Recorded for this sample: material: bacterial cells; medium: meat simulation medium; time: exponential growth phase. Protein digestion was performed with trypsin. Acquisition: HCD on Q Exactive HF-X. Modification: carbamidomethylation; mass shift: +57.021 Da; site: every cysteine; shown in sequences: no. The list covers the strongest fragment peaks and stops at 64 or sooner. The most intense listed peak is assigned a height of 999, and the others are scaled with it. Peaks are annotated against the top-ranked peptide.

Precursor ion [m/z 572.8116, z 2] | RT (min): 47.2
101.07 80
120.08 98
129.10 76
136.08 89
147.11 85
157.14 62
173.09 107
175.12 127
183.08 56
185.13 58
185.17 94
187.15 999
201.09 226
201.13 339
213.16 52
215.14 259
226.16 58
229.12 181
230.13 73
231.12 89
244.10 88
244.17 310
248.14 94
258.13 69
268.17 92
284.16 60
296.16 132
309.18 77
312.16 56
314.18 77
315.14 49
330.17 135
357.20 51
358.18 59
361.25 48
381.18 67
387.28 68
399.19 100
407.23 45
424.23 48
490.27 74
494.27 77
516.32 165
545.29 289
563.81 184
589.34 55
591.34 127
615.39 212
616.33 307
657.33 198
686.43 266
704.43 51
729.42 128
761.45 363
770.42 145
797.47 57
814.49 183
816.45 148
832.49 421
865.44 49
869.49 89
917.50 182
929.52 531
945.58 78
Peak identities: 147.11 [y1 +K] | 244.17 [y2 +P] | 407.23 [y3 +Y] | 494.27 [y4 +S] | 657.33 [y5 +Y] | 770.42 [y6 +I] | 869.49 [y7 +V] | 129.10 [y1-H2O] | 226.16 [y2-H2O] | 258.13 [b2-H2O] | 357.20 [b3-H2O] | 358.18 [b3-NH3] | 101.07 [a1] | 248.14 [a2] | 563.81 [prec-H2O++] | 120.08 [Imm-F] | 136.08 [Imm-Y]
Rank 1: QFVIYSYPK
ID confidence: confident
Calculated mass: 1143.5964 Da; Share of listed intensity explained: 19%; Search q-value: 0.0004; Source protein: Ribonuclease P protein component (rnpA, A0A1D2JZ89); Location: 27-35; Protein's organism: Brochothrix thermosphacta; Order not fixed by the main ion series: Q1-F2
Likely interfering peptide: TLDQAVEVLR, charge 2, m/z 572.33; its peaks: 175.12 [y1] | 215.14 [b2] | 330.17 [b3] | 387.28 [y3] | 516.32 [y4] | 615.39 [y5] | 686.43 [y6] | 814.49 [y7] | 929.52 [y8]